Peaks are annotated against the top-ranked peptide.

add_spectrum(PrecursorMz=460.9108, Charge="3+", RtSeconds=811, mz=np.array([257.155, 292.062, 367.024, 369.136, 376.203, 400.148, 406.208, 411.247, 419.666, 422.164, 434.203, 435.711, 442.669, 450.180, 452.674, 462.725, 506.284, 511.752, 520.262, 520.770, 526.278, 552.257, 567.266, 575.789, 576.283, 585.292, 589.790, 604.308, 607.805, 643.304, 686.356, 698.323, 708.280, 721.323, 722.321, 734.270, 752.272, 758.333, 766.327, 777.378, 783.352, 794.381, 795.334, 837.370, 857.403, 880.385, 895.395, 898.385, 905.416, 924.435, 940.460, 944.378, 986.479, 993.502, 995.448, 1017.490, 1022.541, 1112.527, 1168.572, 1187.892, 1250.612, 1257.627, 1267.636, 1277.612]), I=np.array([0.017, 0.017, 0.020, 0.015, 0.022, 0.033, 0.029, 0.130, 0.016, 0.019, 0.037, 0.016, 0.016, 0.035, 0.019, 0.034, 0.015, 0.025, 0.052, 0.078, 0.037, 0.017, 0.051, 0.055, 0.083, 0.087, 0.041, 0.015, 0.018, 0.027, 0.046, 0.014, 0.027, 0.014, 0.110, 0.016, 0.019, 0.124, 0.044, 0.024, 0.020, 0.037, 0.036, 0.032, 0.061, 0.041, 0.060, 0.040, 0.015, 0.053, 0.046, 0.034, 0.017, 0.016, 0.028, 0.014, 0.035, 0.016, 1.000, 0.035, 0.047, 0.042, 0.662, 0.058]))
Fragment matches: y3 411.247, y4 526.278, y6 2+ 406.208, y7 940.460, y8 2+ 520.262, y9 1168.572, y10 1267.636, y6-NH3 794.381, y8-NH3 2+ 511.752, y9-H2O 2+ 575.789, y9-NH3 2+ 576.283, y10-NH3 1250.612
Top hit: IVEVEERDHVR
ID confidence: high
Molecular formula: C58H97N19O20; Monoisotopic mass: 1379.7157 Da; Precursor mass error: -3.7 ppm; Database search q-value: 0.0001; Neutral mass: 1379.711 Da; Residues whose order the peaks leave open: E6-R7, H9-R11

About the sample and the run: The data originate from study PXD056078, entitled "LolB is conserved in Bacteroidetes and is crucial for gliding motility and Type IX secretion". Sample species: Flavobacterium johnsoniae. Proteins were subjected to digestion with trypsin. Mass spectrometer: timsTOF Pro.